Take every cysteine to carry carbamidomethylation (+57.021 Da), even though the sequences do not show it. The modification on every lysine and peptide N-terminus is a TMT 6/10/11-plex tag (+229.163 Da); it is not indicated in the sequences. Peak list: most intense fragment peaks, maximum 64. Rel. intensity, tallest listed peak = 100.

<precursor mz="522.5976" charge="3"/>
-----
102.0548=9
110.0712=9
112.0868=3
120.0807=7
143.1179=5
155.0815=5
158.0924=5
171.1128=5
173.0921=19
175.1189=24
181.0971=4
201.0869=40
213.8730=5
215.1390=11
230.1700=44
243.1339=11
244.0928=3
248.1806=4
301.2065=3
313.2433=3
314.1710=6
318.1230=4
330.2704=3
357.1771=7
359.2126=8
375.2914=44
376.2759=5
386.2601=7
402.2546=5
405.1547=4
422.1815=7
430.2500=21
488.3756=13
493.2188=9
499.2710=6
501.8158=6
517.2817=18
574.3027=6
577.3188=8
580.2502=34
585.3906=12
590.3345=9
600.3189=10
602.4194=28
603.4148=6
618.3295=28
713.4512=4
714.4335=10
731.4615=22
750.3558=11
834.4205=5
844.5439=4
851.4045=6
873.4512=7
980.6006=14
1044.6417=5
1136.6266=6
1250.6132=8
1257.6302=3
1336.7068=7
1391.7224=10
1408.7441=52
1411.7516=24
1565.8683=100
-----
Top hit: EASTPTGISASCR (99%)
PTMs: only the fixed ones
Chemical formula: C60[13C]4H109N18[15N]O24S
Calculated monoisotopic mass: 1564.7718 Da
Intensity explained: 34%
Bonds covered: 11 of 12
From protein: Lamina-associated polypeptide 2, isoforms beta/gamma (TMPO, P42167)
Protein's organism: Homo sapiens
Neutral mass: 1564.771 Da
Specificity: one end was not made by the enzyme
Fragment matches:
-----
102.0548=9 "immonium E"
110.0712=9 "?"
112.0868=3 "immonium R-NH3"
120.0807=7 "?"
143.1179=5 "?"
155.0815=5 "?"
158.0924=5 "y1-NH3"
171.1128=5 "?"
173.0921=19 "?"
175.1189=24 "y1"
181.0971=4 "?"
201.0869=40 "?"
213.8730=5 "?"
215.1390=11 "?"
230.1700=44 "intact tag"
243.1339=11 "?"
244.0928=3 "?"
248.1806=4 "?"
301.2065=3 "?"
313.2433=3 "?"
314.1710=6 "?"
318.1230=4 "y2-NH3"
330.2704=3 "?"
357.1771=7 "int(ASTP)"
359.2126=8 "b1"
375.2914=44 "?"
376.2759=5 "?"
386.2601=7 "?"
402.2546=5 "a2"
405.1547=4 "y3-NH3"
422.1815=7 "y3"
430.2500=21 "b2"
488.3756=13 "?"
493.2188=9 "y4"
499.2710=6 "b3-H2O"
501.8158=6 "?"
517.2817=18 "b3"
574.3027=6 "?"
577.3188=8 "?"
580.2502=34 "y5"
585.3906=12 "?"
590.3345=9 "a4"
600.3189=10 "b4-H2O"
602.4194=28 "?"
603.4148=6 "?"
618.3295=28 "b4"
713.4512=4 "?"
714.4335=10 "?"
731.4615=22 "?"
750.3558=11 "y7"
834.4205=5 "?"
844.5439=4 "?"
851.4045=6 "y8"
873.4512=7 "b7"
980.6006=14 "?"
1044.6417=5 "?"
1136.6266=6 "?"
1250.6132=8 "?"
1257.6302=3 "?"
1336.7068=7 "?"
1391.7224=10 "?"
1408.7441=52 "?"
1411.7516=24 "?"
1565.8683=100 "?"
-----

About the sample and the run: This sample is of Homo sapiens origin. Sample details: material: esophageal biopsy; multiplexed: Barrett's esophagus, paired adjacent normal and non-Barrett's control biopsies. Peptides were generated by digestion with trypsin. Measured on Q Exactive HF-X. The software merged each recognised isotope cluster into one peak at charge 1.